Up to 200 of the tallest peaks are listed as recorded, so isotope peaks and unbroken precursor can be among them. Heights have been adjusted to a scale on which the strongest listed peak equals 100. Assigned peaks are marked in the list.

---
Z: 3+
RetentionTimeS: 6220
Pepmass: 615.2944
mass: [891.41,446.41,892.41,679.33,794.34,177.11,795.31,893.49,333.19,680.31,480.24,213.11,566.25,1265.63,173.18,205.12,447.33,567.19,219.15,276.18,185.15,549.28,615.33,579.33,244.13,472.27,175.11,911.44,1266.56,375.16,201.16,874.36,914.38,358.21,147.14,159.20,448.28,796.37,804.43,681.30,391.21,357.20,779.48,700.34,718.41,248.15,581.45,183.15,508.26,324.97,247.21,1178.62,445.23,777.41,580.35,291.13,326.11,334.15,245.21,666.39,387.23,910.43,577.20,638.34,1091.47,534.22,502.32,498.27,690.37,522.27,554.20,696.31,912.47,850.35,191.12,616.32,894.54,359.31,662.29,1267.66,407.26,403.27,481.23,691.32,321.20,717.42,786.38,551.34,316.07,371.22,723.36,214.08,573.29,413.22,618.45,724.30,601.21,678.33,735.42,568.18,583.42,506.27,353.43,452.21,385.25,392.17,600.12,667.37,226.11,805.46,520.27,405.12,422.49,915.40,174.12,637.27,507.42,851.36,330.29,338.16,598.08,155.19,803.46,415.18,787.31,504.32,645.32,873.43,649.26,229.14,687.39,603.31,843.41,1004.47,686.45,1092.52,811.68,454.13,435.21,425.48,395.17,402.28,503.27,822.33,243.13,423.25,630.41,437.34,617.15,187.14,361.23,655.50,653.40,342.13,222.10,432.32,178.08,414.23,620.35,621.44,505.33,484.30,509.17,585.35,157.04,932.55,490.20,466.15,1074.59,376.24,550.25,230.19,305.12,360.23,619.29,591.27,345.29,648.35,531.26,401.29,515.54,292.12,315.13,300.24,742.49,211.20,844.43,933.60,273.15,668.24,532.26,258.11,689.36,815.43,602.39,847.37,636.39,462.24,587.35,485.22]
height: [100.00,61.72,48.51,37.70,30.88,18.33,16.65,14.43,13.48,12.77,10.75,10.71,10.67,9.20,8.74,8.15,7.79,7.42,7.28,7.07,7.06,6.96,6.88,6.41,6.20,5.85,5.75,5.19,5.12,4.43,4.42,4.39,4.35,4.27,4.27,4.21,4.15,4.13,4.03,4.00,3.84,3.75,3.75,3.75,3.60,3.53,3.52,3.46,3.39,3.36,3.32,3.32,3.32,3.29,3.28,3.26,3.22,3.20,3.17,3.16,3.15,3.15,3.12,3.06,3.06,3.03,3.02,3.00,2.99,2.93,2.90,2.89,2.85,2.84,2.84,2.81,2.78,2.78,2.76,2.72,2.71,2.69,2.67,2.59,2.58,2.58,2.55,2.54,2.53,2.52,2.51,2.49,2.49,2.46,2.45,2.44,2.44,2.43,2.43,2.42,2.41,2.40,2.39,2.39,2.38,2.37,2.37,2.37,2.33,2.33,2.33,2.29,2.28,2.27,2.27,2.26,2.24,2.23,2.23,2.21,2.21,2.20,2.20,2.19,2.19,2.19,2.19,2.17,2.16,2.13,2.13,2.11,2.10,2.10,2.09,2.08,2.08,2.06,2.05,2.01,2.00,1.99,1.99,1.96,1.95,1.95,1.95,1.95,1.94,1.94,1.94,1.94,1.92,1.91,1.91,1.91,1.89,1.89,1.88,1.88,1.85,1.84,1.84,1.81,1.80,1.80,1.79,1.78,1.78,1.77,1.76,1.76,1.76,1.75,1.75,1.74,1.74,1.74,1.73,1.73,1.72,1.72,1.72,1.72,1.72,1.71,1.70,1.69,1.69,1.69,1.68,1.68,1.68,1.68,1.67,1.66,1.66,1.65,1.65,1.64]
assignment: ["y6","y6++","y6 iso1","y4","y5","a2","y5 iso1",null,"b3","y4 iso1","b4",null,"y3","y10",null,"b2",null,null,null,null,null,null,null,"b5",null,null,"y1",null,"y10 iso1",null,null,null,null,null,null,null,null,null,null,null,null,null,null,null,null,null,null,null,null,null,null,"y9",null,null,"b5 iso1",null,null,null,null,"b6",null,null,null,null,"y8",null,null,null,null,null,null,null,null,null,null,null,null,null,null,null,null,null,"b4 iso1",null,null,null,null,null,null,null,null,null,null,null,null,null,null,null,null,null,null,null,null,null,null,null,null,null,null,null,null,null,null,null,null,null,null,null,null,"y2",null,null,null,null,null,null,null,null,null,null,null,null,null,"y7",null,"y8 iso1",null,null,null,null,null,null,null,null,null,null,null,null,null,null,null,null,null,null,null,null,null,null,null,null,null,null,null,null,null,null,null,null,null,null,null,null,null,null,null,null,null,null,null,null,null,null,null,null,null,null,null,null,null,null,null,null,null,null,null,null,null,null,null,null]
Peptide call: GFQFVSSSLPDIC(+125.05)YR [99%]
PTMs: N-ethylmaleimide on C13; Chemical formula: C84H122N20O25S; Precursor mass error: +0.2 ppm; Bond coverage: 13 of 14; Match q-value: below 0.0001; Measured neutral mass: 1842.861 Da; Order taken from the database: G1-F2

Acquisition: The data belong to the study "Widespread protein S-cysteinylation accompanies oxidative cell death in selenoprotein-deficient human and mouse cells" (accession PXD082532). Species in the dataset: Homo sapiens and Mus musculus. Sample conditions: extract: in-gel tryptic digest. Enzymatic digestion was performed using trypsin. Data were collected with HCD fragmentation on Orbitrap Fusion Lumos. Expect fragment mass errors of up to 0.5 m/z.